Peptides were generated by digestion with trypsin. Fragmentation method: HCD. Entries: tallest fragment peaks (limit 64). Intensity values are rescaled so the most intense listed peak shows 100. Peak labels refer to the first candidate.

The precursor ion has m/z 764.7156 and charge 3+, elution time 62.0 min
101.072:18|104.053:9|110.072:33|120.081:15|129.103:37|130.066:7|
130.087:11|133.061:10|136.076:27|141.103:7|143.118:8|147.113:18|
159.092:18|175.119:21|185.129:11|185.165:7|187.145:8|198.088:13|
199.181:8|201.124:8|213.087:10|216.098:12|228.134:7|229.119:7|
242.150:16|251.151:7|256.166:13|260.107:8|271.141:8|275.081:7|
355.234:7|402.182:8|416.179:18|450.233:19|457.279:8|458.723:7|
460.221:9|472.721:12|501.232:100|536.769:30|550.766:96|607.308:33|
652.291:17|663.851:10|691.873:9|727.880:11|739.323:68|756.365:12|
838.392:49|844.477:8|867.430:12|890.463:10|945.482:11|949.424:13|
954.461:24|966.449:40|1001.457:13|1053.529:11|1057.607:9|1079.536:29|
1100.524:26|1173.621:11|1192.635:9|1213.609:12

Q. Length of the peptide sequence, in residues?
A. Peptide length = 21 residues.

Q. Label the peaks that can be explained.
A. {"175.12": "y(1)", "450.23": "y(4)", "652.29": "y(6)", "739.32": "y(7)", "838.39": "y(8)", "966.45": "y(9)", "1079.54": "y(10)", "416.18": "b(7) 2+", "472.72": "b(8) 2+", "1001.46": "b(9)", "501.23": "b(9) 2+", "1100.52": "b(10)", "550.77": "b(10) 2+", "1213.61": "b(11)", "607.31": "b(11) 2+", "663.85": "b(12) 2+", "727.88": "b(13) 2+", "949.42": "y(9)-NH3", "185.13": "int(AL)", "228.13": "int(QV)", "242.15": "int(LQ)", "355.23": "int(ILQ)", "101.07": "Imm-Q", "110.07": "Imm-H"}

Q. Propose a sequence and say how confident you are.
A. NQEHHNALGVILQVSSN[+0.9840]STSR
Estimated confidence: 0.99

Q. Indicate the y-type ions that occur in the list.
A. y1, y4, y6, y7, y8, y9 and y10.

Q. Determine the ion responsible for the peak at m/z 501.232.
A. The ion at m/z 501.232 is b(9) 2+, corresponding to the first 9 residues (NQEHHNALG), charge 2+.

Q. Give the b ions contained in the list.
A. b7, b8, b9, b10, b11, b12 and b13.